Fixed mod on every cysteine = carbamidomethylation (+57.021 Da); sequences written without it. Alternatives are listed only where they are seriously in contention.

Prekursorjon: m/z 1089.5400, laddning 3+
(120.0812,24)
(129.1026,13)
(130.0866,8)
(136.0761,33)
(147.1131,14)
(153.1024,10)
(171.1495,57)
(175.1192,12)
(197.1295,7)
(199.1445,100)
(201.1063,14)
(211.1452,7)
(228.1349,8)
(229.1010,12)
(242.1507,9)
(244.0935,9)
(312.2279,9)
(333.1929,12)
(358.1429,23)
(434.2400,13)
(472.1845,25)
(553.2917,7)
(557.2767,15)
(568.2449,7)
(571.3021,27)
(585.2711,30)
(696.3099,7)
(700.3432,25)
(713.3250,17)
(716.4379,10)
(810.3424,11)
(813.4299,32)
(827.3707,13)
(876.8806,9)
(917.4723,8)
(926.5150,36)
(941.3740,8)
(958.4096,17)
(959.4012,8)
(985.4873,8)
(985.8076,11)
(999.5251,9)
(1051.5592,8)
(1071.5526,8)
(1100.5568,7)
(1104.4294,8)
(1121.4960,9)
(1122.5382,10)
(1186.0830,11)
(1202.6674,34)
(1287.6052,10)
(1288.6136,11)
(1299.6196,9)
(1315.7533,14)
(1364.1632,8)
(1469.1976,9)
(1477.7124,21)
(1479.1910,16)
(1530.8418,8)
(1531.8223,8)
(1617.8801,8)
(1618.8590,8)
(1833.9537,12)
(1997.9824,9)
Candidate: VVIPMENIQN[Deamidated]MYSESSQLLYLLEHTWK (confidence 0.50); alternatively VVIPMENIQ[Deamidated]NMYSESSQLLYLLEHTWK (confidence 0.35); alternatively VVIPMEN[Deamidated]IQNMYSESSQLLYLLEHTWK (confidence 0.15)
The doubt is over which residue is modified.
Protein's organism: Homo sapiens | Neutral mass: 3265.598 Da
Assignments (first sequence):
(120.0812,24) "?"
(129.1026,13) "y1-H2O"
(130.0866,8) "y1-NH3"
(136.0761,33) "Y immonium"
(147.1131,14) "y1"
(153.1024,10) "?"
(171.1495,57) "a2"
(175.1192,12) "?"
(197.1295,7) "?"
(199.1445,100) "b2"
(201.1063,14) "PM-CO internal"
(211.1452,7) "IP internal"
(228.1349,8) "NI internal"
(229.1010,12) "PM internal"
(242.1507,9) "IQ internal"
(244.0935,9) "EN internal"
(312.2279,9) "b3"
(333.1929,12) "y2"
(358.1429,23) "PME internal"
(434.2400,13) "y3"
(472.1845,25) "?"
(553.2917,7) "y4-H2O"
(557.2767,15) "?"
(568.2449,7) "?"
(571.3021,27) "y4"
(585.2711,30) "PMENI internal"
(696.3099,7) "?"
(700.3432,25) "y5"
(713.3250,17) "?"
(716.4379,10) "?"
(810.3424,11) "?"
(813.4299,32) "y6"
(827.3707,13) "?"
(876.8806,9) "?"
(917.4723,8) "y15++"
(926.5150,36) "y7"
(941.3740,8) "?"
(958.4096,17) "?"
(959.4012,8) "?"
(985.4873,8) "?"
(985.8076,11) "y24+++"
(999.5251,9) "?"
(1051.5592,8) "?"
(1071.5526,8) "y8-H2O"
(1100.5568,7) "?"
(1104.4294,8) "?"
(1121.4960,9) "?"
(1122.5382,10) "b10-NH3"
(1186.0830,11) "y19++"
(1202.6674,34) "y9"
(1287.6052,10) "?"
(1288.6136,11) "?"
(1299.6196,9) "y21++"
(1315.7533,14) "y10"
(1364.1632,8) "y22++"
(1469.1976,9) "y24-H2O++"
(1477.7124,21) "?"
(1479.1910,16) "?"
(1530.8418,8) "y12"
(1531.8223,8) "?"
(1617.8801,8) "y13"
(1618.8590,8) "?"
(1833.9537,12) "y15"
(1997.9824,9) "?"

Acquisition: Material from Homo sapiens was analysed. The sample: run type: fraction series; strain: HEK293; material: cells; dose: 250 µg peptide; fraction: 03. The proteins were cleaved with trypsin. How were the ions fragmented? By HCD.